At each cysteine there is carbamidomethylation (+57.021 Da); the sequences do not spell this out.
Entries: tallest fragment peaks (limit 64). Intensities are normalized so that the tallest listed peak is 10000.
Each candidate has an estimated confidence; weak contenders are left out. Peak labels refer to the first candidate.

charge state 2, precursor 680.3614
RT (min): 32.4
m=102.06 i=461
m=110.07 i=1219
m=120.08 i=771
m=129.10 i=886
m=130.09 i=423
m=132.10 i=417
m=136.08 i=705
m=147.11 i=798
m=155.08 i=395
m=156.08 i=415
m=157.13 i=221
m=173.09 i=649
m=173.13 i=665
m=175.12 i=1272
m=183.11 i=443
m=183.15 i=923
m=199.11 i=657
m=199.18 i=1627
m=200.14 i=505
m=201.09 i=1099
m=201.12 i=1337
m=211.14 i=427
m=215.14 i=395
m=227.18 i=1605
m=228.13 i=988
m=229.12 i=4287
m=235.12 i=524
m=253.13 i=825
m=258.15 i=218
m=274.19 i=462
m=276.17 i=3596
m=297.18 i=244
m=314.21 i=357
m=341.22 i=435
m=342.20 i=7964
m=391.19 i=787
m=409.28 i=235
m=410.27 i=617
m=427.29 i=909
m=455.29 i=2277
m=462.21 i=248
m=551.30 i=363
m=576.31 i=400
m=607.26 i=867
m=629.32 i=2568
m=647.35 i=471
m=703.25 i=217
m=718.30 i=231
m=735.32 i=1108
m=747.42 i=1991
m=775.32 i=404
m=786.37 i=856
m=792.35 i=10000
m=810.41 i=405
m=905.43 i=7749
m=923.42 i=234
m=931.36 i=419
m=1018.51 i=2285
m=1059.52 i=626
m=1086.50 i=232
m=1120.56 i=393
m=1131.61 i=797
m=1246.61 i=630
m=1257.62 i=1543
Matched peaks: 175.12: y1, 199.18: internal-LL-CO, 201.12: a2, 227.18: internal-LL, 229.12: b2, 276.17: y2, 314.21: a3, 342.20: b3, 391.19: y3, 427.29: a4, 455.29: b4, 607.26: y5, 718.30: y6-NH3, 735.32: y6, 775.32: y7-NH3, 792.35: y7, 905.43: y8, 1018.51: y9, 1131.61: y10
Matches:
1) IDLLLGQTDDTR (0.99)
Elemental formula: C57H98N16O22
Calculated monoisotopic mass: 1358.7042 Da
Cleavages seen: 9 of 11
Protein: U5 small nuclear ribonucleoprotein 200 kDa helicase (SNRNP200, O75643)
Location: 157-168
Organism: Homo sapiens
Order not fixed by the main ion series: I1-D2, T8-D9

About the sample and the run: The sample was taken from Homo sapiens. Sample details: run type: fraction series; strain: Hep3B; material: cells; health: hepatocellular carcinoma; method: Q Exactive, data-dependent LC-MS/MS; fraction: fraction 5. The technique used to fragment the peptides was HCD.